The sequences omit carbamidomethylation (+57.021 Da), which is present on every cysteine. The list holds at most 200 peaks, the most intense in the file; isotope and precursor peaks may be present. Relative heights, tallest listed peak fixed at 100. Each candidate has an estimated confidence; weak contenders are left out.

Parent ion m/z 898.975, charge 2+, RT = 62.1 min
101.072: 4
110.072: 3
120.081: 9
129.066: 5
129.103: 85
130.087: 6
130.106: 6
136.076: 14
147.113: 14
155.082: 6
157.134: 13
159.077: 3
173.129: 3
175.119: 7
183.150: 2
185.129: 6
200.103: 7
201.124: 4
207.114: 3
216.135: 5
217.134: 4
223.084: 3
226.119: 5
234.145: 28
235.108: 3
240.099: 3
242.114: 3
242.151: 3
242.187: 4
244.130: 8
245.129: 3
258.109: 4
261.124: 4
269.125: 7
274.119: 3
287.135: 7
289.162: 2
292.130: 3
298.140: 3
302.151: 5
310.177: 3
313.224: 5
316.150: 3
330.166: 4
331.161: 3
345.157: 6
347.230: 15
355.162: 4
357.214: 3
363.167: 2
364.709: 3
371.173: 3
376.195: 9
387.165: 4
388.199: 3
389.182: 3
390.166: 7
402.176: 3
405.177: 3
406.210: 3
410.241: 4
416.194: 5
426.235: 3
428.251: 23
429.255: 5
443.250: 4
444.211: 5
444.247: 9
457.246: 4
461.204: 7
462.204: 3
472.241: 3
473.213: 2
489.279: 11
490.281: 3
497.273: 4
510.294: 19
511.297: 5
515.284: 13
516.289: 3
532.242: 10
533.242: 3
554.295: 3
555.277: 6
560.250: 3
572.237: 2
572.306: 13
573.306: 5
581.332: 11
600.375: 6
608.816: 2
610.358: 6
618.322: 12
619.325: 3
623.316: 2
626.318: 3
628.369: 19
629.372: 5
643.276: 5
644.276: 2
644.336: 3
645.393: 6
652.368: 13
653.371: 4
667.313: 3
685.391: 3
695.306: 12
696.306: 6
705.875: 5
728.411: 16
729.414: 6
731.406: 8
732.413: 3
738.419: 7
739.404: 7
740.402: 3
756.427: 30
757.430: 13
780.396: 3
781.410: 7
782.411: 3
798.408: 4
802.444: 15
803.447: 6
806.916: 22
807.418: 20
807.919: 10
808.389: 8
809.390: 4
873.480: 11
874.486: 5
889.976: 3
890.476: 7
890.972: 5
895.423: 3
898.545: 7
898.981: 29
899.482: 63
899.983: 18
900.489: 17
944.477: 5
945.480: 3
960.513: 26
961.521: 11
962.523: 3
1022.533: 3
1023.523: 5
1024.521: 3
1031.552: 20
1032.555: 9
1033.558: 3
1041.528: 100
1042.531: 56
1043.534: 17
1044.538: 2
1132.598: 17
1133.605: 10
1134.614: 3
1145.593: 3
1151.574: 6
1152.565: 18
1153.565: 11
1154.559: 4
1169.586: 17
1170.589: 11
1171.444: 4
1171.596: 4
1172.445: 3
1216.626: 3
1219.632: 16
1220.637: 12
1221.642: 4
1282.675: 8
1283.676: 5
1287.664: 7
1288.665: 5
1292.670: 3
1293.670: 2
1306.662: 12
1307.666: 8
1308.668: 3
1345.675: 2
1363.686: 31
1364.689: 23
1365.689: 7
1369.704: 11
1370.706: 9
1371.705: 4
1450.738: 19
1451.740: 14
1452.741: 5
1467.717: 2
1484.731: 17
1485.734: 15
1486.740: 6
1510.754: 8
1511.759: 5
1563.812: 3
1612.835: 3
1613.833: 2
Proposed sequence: ALKDSLQPYEAAYLSK - very strong
Chemical formula: C82H129N19O26 | Monoisotopic mass: 1795.9356 Da | Bond coverage: 14 of 15 | Stretches of unproven order: A1-L2
Assignments: imm. Q (101.072), y1-18 (129.103), y1-17 (130.087), y1-18 13C (130.106), imm. Y (136.076), y1 (147.113), a2 (157.134), internal SL-28 (173.129), b2 (185.129), internal SL (201.124), internal AY-28 (207.114), y2-18 (216.135), internal QP (226.119), y2 (234.145), internal AY (235.108), internal LQ (242.151), internal LK (242.187), internal KD (244.130), internal PY (261.124), internal DSL-18 (298.140), b3 (313.224), internal DSL (316.150), internal KDS (331.161), y3 (347.230), internal LKD (357.214), internal QPY (389.182), internal PYE (390.166), b4-18 (410.241), internal SLQP (426.235), b4 (428.251), b4 13C (429.255), internal DSLQ (444.211), internal LKDS (444.247), internal PYEA (461.204), internal PYEA 13C (462.204), b5-18 (497.273), y4 (510.294), y4 13C (511.297), b5 (515.284), b5 13C (516.289), internal PYEAA (532.242), internal PYEAA 13C (533.242), y5 (581.332), a6 (600.375), b11^2+ (608.816), b6-18 (610.358), b6 (628.369), b6 13C (629.372), b12^2+ (644.336), y6 (652.368), y6 13C (653.371), internal PYEAAY (695.306), internal PYEAAY 13C (696.306), b7-18 (738.419), b7-17 (739.404), b7-17 13C (740.402), b7 (756.427), b7 13C (757.430), y7 (781.410), y7 13C (782.411), y14-17^2+ (798.408), y14^2+ (806.916), y14^2+ 13C (807.418), y14^2+ 13C2 (807.919), prec-18^2+ (889.976), prec-18^2+ 13C (890.476), prec-18^2+ 13C2 (890.972), prec^2+ (898.981), y8 (944.477), y8 13C (945.480), y9-18 (1023.523), y9-18 13C (1024.521), y9 (1041.528), y9 13C (1042.531), y9 13C2 (1043.534), y9 13C3 (1044.538), b10 (1145.593), y10-18 (1151.574), y10-17 (1152.565), y10-17 13C (1153.565), y10-17 13C2 (1154.559), y10 (1169.586), y10 13C (1170.589), y10 13C2 (1171.596), b11 (1216.626), y11 (1282.675), y11 13C (1283.676), b12 (1287.664), b12 13C (1288.665), y12 (1369.704), y12 13C (1370.706), y12 13C2 (1371.705), b13 (1450.738), b13 13C (1451.740), b13 13C2 (1452.741), y13-17 (1467.717), y13 (1484.731), y13 13C (1485.734), y13 13C2 (1486.740), b14 (1563.812), y14 (1612.835), y14 13C (1613.833)

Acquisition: Taxon: Homo sapiens. The sample: material: bladder tissue; method: LC-MS/MS, Q Exactive HF. The enzyme used for digestion was trypsin. Fragmented by HCD.